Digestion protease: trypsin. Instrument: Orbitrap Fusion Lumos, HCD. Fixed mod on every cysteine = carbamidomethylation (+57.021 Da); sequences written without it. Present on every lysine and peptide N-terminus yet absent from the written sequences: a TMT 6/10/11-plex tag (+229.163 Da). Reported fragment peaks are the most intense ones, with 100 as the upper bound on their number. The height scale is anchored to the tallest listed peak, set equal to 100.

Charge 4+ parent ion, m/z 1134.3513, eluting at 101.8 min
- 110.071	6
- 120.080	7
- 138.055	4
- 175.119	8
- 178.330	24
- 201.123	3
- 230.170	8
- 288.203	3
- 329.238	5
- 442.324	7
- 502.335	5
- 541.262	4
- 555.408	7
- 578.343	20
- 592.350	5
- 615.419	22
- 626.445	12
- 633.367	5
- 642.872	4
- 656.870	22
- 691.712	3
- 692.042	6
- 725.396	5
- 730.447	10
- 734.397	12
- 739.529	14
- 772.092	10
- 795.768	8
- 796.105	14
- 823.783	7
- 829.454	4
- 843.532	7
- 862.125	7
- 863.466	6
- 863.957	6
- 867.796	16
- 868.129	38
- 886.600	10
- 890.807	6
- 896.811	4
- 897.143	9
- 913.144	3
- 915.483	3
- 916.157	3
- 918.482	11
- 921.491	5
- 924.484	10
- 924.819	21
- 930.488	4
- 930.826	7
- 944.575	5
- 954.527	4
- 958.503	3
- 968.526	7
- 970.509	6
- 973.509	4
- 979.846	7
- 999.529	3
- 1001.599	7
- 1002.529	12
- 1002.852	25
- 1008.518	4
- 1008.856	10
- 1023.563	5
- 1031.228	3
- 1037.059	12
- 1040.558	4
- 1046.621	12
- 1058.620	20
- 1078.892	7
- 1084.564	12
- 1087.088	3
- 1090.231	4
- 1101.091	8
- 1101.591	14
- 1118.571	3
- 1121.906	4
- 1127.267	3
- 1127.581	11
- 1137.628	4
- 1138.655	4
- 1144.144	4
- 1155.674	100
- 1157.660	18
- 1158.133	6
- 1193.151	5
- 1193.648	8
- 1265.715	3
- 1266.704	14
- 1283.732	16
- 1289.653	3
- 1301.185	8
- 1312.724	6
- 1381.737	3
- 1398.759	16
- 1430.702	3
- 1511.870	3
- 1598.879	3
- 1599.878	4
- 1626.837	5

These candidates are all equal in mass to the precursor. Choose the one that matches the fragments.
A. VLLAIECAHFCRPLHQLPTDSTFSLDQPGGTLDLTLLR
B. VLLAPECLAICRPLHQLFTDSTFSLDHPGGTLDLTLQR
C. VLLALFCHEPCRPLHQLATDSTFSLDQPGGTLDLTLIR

Final answer: C, VLLALFCHEPCRPLHQLATDSTFSLDQPGGTLDLTLIR.

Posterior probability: 99%
Explained peaks:
mz,ion
110.07,H immonium
120.08,F immonium
175.12,y1+
201.12,SL internal
230.17,whole tag
288.20,y2+
329.24,b1+
442.32,b2+
502.34,y4+
541.26,PGGTLD internal
555.41,b3+
578.34,y11++
592.35,b8++
615.42,y5+
626.45,b4+
633.37,y12-H2O++
656.87,b9++
691.71,b15+++
692.04,b15+++ 13C
730.45,y6+
734.40,b16+++
739.53,b5+
772.09,b17+++
795.77,b18+++
796.11,b18+++ 13C
829.45,b19+++
843.53,y7+
863.47,b12++
867.80,b20+++
868.13,b20+++ 13C
886.60,b6+
896.81,b21+++
897.14,b21+++ 13C
915.48,y17-NH3++
930.49,b22+++
930.83,b22+++ 13C
944.58,y8+
958.50,y18-H2O++
968.53,b14++
1001.60,y9+
1008.52,b24+++
1008.86,b24+++ 13C
1037.06,b15++
1046.62,b7+
1058.62,y10+
1084.56,b26+++
1101.09,b16++
1101.59,b16++ 13C
1138.66,y11-NH3+
1155.67,y11+
1193.15,b18++
1193.65,b18++ 13C
1265.72,y12-H2O+
1266.70,y12-NH3+
1283.73,y12+
1301.19,b20++
1312.72,b9+
1381.74,y13-NH3+
1398.76,y13+
1598.88,y15+
1599.88,y15+ 13C